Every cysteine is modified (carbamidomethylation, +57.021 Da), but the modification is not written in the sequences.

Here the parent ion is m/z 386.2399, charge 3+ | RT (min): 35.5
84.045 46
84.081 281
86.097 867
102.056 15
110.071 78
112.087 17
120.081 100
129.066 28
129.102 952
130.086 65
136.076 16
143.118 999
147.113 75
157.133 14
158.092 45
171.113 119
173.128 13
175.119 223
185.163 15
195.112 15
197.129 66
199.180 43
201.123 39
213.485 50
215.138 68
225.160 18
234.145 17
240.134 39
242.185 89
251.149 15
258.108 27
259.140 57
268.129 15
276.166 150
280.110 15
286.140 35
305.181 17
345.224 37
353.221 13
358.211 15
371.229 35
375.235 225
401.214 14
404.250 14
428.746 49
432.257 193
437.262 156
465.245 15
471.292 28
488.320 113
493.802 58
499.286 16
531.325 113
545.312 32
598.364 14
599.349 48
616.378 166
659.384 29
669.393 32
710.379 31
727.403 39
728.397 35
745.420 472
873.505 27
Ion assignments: 175.119 (y1), 276.166 (y2), 375.235 (y3), 488.320 (y4), 616.378 (y5), 745.420 (y6), 437.262 (y7^2), 493.802 (y8^2), 171.113 (b2), 669.393 (b6), 158.092 (y1-17), 259.140 (y2-17), 358.211 (y3-17), 471.292 (y4-17), 598.364 (y5-18), 599.349 (y5-17), 727.403 (y6-18), 728.397 (y6-17), 428.746 (y7-17^2), 143.118 (a2), 173.128 (internal VT-28), 201.123 (internal VT), 242.185 (internal LK), 258.108 (internal EQ), 353.221 (internal LKE-18), 371.229 (internal LKE), 499.286 (internal LKEQ), 84.045 (Imm-E-18), 84.081 (Imm-K-17), 86.097 (Imm-L/I), 102.056 (Imm-E), 112.087 (Imm-R-17)
Top candidate: GILKEQIVTR
Reliability: 99%
Close rivals: none in contention
PTMs: none
Matched intensity: 67%
Backbone bonds with an ion: 8 of 9
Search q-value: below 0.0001
Protein match: Integrin alpha-2 domain-containing protein (DPMN_058602, A0A9D4C2H5)
Measured neutral mass: 1155.698 Da
Order not shown by the fragments: G1-I2

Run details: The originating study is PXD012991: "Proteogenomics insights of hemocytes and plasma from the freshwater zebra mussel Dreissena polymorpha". Species: Dreissena polymorpha. The sample was digested using trypsin. Instrument: Q Exactive.